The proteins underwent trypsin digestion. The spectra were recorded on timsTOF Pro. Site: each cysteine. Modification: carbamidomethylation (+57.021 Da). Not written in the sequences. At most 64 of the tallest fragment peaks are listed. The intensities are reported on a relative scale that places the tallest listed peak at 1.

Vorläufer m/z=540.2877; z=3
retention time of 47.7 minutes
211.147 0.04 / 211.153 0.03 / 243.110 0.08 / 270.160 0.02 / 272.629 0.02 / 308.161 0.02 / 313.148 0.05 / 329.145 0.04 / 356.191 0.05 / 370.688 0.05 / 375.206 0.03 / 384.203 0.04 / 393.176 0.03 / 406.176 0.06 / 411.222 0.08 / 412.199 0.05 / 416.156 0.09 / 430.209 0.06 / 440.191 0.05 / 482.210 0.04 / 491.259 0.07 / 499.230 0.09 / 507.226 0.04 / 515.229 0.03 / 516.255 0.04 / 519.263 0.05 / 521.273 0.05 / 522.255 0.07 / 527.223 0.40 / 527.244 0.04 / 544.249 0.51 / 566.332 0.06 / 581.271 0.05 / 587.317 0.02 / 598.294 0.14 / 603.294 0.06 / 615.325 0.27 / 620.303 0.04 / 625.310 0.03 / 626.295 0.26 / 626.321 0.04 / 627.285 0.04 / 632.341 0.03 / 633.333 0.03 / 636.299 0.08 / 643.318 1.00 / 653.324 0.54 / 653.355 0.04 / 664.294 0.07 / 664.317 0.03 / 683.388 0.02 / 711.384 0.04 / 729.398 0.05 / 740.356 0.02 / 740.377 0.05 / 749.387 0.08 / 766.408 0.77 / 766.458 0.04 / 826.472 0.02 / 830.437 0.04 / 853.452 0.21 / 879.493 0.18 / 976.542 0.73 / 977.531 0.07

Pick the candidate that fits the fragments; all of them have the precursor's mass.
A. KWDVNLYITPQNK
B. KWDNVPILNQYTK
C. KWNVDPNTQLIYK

B
Matching the b and y ions to the spectrum gives 4 for A, 12 for B and 5 for C.

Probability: 0.99
Fragment annotation: 643.318 b5, 766.408 y6, 976.542 y8, 653.324 y5, 544.249 b4, 527.223 b4-NH3, 615.325 a5, 626.295 b5-NH3, 853.452 b7, 879.493 y7, 416.156 int. WDN, 411.222 y3, 243.110 int. NQ, 636.299 y5-NH3, 749.387 y6-NH3, 522.255 y4-NH3, 566.332 int. PILNQ, 430.209 b3, 356.191 int. LNQ, 370.688 b6++, 521.273 y4-H2O, 740.377 b6, 412.199 b3-H2O, 329.145 int. DNV, 516.255 a4, 393.176 int. QYT, 625.310 b5-H2O, 272.629 b4++